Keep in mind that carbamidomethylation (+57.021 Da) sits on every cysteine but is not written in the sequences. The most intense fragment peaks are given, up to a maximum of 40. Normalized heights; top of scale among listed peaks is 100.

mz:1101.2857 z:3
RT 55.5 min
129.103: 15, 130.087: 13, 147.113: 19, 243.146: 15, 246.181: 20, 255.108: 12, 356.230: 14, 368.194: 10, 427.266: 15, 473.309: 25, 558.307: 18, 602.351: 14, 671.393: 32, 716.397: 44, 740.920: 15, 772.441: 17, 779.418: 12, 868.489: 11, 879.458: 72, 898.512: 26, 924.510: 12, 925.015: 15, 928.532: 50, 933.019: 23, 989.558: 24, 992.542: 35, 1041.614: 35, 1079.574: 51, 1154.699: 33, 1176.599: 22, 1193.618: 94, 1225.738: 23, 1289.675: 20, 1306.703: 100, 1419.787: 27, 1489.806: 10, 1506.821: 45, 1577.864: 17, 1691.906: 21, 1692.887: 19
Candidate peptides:
- NKLAMLTGVLLANGTLNASILNSLYNENLVK (0.90)
Mods: none; Formula: C146H249N39O45S; Theoretical neutral mass: 3300.8115 Da; Bonds covered: 24 of 30; Precursor neutral mass: 3300.835 Da
Fragment ions:
m/z 129.103: y1-H2O+
m/z 130.087: y1-NH3+
m/z 147.113: y1+
m/z 243.146: b2+
m/z 246.181: y2+
m/z 356.230: b3+
m/z 427.266: b4+
m/z 473.309: y4+
m/z 558.307: b5+
m/z 602.351: y5+
m/z 671.393: b6+
m/z 716.397: y6+
m/z 740.920: b15-NH3++
m/z 772.441: b7+
m/z 879.458: y7+
m/z 898.512: b18++
m/z 928.532: b9+
m/z 933.019: b19-H2O++
m/z 989.558: b20-H2O++
m/z 992.542: y8+
m/z 1041.614: b10+
m/z 1079.574: y9+
m/z 1154.699: b11+
m/z 1176.599: y10-NH3+
m/z 1193.618: y10+
m/z 1225.738: b12+
m/z 1289.675: y11-NH3+
m/z 1306.703: y11+
m/z 1419.787: y12+
m/z 1489.806: y13-NH3+
m/z 1506.821: y13+
m/z 1577.864: y14+
m/z 1691.906: y15+

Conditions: Source organism: Homo sapiens. Peptides were produced with trypsin as the protease. Tandem mass spectra were obtained by HCD.